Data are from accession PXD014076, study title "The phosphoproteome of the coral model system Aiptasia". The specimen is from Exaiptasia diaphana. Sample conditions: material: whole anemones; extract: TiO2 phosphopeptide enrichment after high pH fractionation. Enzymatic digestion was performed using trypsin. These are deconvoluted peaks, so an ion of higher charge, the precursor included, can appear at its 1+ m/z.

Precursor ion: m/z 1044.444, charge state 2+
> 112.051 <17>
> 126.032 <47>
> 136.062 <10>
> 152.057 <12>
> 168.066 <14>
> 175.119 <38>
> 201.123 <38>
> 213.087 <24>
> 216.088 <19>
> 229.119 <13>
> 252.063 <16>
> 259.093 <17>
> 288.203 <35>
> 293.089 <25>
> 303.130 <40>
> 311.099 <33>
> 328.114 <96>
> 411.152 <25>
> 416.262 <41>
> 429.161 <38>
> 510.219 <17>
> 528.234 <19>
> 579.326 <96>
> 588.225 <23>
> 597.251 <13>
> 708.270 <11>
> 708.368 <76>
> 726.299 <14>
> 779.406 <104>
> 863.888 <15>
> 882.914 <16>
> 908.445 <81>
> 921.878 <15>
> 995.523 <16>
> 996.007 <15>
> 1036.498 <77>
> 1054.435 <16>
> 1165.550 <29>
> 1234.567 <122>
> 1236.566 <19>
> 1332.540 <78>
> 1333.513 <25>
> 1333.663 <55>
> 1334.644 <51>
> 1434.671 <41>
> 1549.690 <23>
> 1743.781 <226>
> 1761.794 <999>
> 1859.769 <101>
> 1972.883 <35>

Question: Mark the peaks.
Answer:
- y1 +R, 175.119
- y2 +I, 288.203
- y3 +Q, 416.262
- y4 +Y, 579.326
- y5 +E, 708.368
- y6 +A, 779.406
- y7 +E, 908.445
- y8 +Q, 1036.498
- y9 +E, 1165.550
- y10 +S[+79.9663], 1332.540
- y15, 1859.769
- b2 +DL, 229.119
- y10-H3PO4, 1234.567
- y15-H3PO4, 1761.794
- y15-NH3(2+), 921.878
- a2, 201.123
- internal PD, 213.087
- internal PDD, 328.114
- internal PDDT, 429.161
- internal PDDTV, 528.234

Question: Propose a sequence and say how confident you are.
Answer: DLPDDTVS[+79.9663]EQEAEYQIR
Certainty: 0.99

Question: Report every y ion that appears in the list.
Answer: y1, y2, y3, y4, y5, y6, y7, y8, y9, y10 and y15.

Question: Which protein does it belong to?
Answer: Uncharacterized protein (A0A913Y3Q7), residues 802 to 818; it is shared, with other genes numbering 1.